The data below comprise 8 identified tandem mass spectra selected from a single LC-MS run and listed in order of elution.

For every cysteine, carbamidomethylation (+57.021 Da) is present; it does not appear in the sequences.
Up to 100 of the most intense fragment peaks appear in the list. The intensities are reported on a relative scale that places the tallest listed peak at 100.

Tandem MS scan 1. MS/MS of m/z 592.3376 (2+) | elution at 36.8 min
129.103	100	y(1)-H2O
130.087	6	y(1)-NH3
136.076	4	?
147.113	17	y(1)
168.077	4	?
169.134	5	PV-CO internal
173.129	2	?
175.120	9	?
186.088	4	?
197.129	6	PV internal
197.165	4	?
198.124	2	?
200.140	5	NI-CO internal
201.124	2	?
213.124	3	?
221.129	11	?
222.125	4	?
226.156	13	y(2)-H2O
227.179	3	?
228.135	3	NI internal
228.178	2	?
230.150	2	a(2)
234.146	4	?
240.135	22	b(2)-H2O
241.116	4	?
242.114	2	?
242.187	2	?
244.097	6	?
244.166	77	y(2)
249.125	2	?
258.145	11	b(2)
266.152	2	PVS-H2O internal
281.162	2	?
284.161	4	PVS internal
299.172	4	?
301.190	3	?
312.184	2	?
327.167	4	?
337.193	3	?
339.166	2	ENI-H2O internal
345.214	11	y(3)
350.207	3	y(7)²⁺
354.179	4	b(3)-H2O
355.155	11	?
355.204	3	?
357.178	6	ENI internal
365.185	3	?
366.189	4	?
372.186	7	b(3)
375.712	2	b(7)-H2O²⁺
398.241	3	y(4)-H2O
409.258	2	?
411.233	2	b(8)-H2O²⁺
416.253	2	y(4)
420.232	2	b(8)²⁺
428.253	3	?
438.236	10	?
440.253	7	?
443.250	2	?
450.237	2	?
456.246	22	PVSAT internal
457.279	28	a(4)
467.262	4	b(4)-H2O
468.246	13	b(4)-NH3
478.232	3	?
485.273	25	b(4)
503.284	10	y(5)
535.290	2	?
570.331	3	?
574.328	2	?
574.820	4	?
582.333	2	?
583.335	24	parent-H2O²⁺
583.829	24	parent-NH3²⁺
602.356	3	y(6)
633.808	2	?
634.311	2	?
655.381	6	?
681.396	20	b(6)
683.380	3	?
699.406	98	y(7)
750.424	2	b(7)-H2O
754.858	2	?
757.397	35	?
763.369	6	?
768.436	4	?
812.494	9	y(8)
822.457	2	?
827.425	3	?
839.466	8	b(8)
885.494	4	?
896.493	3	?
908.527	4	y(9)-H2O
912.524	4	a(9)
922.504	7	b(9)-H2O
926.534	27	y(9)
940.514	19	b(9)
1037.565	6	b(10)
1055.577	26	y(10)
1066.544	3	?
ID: KENIPVSATPK
Match probability: 0.99
Lower-ranked matches: none in contention
Mass error: -0.2 ppm; Order not shown by the fragments: none

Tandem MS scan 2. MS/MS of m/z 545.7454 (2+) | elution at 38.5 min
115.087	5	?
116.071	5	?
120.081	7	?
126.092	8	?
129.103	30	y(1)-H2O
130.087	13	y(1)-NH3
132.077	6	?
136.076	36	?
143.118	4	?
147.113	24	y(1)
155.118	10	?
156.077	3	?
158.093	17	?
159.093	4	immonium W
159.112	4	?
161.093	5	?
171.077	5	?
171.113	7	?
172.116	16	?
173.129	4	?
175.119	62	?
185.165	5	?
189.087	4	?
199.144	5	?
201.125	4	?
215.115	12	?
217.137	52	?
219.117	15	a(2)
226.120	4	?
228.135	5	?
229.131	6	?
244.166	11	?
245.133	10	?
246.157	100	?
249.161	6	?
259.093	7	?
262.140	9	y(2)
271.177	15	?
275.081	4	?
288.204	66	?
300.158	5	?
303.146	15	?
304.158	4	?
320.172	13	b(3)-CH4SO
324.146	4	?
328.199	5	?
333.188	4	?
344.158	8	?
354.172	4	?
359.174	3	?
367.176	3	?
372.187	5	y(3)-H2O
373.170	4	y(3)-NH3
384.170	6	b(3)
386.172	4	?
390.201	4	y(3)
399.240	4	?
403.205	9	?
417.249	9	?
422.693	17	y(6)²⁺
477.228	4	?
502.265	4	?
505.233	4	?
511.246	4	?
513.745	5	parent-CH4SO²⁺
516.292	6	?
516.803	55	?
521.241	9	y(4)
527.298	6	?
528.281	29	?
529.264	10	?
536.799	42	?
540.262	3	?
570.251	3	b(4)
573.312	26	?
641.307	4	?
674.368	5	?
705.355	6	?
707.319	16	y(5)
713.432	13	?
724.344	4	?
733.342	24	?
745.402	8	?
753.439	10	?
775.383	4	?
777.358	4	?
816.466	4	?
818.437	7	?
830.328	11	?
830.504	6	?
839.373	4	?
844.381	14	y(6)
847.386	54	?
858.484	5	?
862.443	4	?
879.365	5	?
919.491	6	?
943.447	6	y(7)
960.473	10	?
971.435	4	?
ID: M[Oxidation]VHWMQDK
Match probability: 0.90
Lower-ranked matches: none in contention
Mass error: +2.5 ppm; Order not shown by the fragments: none

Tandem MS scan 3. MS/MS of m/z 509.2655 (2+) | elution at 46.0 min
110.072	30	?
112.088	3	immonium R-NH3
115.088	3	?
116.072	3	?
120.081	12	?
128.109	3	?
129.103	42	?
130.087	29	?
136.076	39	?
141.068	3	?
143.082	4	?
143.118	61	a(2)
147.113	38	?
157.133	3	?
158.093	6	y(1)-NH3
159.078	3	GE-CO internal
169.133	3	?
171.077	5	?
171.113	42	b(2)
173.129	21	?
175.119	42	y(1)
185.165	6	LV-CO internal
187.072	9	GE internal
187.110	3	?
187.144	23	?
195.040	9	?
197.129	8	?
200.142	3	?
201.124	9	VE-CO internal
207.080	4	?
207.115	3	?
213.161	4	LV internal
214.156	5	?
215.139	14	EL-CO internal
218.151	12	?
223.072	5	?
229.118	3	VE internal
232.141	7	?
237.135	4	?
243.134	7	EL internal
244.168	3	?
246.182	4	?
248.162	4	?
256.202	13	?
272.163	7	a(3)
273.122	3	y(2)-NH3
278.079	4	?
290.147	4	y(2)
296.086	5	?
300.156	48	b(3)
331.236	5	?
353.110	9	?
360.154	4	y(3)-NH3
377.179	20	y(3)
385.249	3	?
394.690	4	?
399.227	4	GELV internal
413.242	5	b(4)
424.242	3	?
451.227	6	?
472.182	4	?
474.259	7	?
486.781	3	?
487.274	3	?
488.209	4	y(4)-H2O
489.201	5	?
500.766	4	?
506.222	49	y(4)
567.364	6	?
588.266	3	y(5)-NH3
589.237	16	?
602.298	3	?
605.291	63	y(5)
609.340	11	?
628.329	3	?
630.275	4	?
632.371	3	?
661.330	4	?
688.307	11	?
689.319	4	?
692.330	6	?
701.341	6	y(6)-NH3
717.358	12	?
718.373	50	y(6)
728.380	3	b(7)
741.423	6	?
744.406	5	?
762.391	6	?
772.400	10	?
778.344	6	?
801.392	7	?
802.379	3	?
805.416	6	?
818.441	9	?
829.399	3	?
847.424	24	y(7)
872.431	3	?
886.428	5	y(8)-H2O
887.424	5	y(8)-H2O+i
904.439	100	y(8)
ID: IGELVESDR
Match probability: 0.99
Lower-ranked matches: none in contention
Mass error: +2.6 ppm; Order not shown by the fragments: none

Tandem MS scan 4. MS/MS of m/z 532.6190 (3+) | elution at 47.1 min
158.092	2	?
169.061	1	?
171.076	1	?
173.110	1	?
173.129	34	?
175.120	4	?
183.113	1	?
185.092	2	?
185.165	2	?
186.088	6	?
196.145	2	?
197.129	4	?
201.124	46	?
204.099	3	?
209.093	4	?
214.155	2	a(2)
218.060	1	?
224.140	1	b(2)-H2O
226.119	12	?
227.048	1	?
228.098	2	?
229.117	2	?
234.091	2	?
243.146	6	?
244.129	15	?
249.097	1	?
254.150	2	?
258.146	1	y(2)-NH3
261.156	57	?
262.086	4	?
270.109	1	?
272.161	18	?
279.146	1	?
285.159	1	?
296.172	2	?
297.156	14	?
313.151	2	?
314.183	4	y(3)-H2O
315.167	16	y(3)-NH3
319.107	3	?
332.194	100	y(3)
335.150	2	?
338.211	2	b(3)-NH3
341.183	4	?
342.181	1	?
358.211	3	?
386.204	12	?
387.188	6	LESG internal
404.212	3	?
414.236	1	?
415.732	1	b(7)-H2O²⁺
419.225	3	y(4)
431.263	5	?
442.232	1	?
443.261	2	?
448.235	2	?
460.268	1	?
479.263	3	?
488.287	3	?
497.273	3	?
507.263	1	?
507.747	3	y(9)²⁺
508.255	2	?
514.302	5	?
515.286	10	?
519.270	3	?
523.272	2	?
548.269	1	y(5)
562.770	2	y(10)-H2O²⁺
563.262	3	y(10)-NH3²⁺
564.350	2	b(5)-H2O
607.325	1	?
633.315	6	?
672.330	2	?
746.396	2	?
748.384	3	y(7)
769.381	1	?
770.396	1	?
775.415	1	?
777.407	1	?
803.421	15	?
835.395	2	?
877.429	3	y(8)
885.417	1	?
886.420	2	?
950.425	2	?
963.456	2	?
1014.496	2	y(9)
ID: QLLVQHESLESGQK
Match probability: 0.90
Lower-ranked matches: none in contention
Mass error: +2.3 ppm; Order not shown by the fragments: Q1-Q5, S8-L9, G12-K14
Probable co-eluting peptide: TCGLNAICR, charge 2, m/z 532.75; its peaks: 175.120 [y(1)]; 262.086 [b(2)]; 319.107 [b(3)]; 335.150 [y(2)]; 448.235 [y(3)]; 519.270 [y(4)]; 633.315 [y(5)]; 746.396 [y(6)]; 803.421 [y(7)]; 963.456 [y(8)]

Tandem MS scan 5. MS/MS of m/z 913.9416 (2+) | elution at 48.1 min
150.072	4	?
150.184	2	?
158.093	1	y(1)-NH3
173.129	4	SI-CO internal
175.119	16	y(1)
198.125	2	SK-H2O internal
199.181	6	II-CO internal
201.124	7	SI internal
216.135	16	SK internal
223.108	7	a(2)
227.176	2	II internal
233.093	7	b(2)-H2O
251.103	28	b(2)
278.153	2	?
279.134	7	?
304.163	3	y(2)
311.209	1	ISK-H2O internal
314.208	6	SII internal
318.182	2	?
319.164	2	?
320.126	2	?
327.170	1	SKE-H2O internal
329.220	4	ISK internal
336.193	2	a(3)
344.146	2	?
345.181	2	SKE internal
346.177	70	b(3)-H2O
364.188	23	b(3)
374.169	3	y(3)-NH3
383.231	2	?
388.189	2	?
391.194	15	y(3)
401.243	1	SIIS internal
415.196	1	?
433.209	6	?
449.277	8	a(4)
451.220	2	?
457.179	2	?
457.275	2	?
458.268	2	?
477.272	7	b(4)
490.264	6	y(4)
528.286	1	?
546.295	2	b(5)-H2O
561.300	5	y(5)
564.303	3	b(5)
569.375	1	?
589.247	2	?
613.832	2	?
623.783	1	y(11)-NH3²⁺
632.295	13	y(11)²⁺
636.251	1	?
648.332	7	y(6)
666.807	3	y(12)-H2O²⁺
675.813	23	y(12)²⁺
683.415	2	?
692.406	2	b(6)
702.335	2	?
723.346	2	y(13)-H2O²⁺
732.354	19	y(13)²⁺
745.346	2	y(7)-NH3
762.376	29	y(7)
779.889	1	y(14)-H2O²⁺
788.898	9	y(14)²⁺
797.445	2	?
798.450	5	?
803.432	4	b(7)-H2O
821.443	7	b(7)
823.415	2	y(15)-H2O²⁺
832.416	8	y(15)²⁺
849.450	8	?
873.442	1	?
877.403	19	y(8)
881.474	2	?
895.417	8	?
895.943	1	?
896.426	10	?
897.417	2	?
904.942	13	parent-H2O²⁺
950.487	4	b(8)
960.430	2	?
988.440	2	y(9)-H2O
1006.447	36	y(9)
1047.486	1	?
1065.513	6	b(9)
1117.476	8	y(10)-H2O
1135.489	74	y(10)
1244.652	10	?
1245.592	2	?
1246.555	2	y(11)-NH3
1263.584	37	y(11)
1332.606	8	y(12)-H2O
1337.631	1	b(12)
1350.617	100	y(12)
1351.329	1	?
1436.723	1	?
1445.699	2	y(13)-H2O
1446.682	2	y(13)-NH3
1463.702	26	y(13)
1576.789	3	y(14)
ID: YSIISKEEDNSAVSER
Match probability: 0.99
Lower-ranked matches: none in contention
Mass error: -0.4 ppm; Order not shown by the fragments: none

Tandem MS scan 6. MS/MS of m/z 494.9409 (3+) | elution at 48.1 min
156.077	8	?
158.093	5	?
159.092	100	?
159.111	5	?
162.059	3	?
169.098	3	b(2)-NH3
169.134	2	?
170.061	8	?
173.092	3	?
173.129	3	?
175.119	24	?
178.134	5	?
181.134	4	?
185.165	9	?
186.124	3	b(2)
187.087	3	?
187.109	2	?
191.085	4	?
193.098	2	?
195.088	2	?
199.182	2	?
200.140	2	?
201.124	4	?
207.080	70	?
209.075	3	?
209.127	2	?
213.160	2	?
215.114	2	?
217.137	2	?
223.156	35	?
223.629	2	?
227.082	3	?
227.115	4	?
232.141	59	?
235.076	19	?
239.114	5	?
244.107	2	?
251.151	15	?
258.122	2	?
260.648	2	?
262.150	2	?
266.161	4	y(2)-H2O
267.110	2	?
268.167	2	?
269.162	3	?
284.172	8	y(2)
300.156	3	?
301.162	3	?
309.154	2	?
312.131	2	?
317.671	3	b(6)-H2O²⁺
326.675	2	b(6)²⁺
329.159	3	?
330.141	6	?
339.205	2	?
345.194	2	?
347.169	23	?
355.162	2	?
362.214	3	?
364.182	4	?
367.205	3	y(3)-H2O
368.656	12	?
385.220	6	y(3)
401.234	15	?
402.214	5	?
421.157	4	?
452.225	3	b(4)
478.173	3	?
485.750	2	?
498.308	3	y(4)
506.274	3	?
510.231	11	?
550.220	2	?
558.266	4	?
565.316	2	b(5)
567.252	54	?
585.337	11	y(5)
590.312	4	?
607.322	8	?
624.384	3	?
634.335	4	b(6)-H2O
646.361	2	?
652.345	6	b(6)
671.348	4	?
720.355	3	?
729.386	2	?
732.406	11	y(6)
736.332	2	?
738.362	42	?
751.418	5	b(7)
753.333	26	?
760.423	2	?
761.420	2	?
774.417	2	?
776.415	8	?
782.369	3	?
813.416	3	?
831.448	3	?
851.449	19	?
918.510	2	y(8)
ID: KGHEISVFSITHK
Match probability: 0.90
Lower-ranked matches: none in contention
Mass error: +1.2 ppm; Order not shown by the fragments: K1-G2, H3-E4, H12-K13

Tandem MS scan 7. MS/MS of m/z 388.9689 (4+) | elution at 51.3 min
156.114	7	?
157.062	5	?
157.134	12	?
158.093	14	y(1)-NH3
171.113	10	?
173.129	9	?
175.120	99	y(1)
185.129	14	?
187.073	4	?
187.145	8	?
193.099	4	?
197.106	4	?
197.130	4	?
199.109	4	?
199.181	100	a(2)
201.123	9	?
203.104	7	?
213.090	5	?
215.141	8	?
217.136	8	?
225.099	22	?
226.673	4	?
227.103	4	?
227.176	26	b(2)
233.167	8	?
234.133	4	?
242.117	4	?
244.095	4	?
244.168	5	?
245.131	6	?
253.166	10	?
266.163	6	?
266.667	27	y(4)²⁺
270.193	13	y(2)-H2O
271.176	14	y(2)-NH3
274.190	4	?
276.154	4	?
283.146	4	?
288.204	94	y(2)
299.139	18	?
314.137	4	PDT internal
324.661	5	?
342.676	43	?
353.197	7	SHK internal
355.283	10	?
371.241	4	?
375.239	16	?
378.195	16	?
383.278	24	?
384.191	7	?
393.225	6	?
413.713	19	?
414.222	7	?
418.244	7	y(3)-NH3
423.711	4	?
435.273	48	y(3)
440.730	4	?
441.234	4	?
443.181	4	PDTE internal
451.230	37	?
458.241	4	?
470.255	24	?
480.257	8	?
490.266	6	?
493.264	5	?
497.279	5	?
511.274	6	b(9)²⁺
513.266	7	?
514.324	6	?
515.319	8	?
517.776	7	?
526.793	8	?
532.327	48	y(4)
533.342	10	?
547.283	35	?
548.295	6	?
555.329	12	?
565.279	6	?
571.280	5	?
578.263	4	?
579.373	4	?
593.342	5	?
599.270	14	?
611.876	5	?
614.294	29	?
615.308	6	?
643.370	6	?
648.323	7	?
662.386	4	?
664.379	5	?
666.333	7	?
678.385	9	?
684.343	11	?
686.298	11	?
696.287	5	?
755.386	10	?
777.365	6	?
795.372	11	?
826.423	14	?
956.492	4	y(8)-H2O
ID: LISHKPDTEPFLR
Match probability: 0.99
Lower-ranked matches: none in contention
Mass error: +3.6 ppm; Order not shown by the fragments: S3-E9

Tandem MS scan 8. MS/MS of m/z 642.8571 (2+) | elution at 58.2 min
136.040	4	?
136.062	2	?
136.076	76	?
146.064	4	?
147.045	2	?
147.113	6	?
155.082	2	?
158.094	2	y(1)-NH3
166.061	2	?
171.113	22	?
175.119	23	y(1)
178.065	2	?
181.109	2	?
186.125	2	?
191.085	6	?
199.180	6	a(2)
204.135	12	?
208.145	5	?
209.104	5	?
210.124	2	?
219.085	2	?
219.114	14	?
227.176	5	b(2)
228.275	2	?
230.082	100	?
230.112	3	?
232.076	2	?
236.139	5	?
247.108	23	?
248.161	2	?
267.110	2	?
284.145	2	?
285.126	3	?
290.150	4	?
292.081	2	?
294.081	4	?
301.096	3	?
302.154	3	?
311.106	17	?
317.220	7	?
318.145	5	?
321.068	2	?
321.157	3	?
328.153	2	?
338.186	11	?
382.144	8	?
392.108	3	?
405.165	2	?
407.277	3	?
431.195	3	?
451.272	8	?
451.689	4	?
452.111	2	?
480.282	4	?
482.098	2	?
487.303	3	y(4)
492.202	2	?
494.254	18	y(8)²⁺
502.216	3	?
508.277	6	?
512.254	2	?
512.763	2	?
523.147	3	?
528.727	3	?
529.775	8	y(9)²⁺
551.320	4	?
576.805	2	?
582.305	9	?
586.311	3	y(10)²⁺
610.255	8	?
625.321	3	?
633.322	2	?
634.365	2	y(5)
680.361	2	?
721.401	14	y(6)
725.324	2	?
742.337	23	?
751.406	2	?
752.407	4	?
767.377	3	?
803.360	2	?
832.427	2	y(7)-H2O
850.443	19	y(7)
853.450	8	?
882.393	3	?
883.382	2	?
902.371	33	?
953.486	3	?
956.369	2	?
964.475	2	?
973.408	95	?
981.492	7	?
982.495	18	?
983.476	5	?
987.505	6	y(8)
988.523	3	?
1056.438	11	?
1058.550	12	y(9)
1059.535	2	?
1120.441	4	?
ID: ILAHESFAQLR
Match probability: 0.90
Lower-ranked matches: none in contention
Mass error: +0.8 ppm; Order not shown by the fragments: A8-L10

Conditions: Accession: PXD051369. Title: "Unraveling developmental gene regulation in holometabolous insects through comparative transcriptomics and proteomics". Species: Bombyx mori. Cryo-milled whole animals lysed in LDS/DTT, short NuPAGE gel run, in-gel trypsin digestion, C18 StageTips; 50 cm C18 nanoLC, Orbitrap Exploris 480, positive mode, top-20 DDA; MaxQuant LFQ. The sample: material: whole animal; time: pupa, day 3 post-pupation; stage: pupa. Proteolytic enzyme: trypsin. Instrument: Orbitrap Exploris 480; fragmentation: HCD.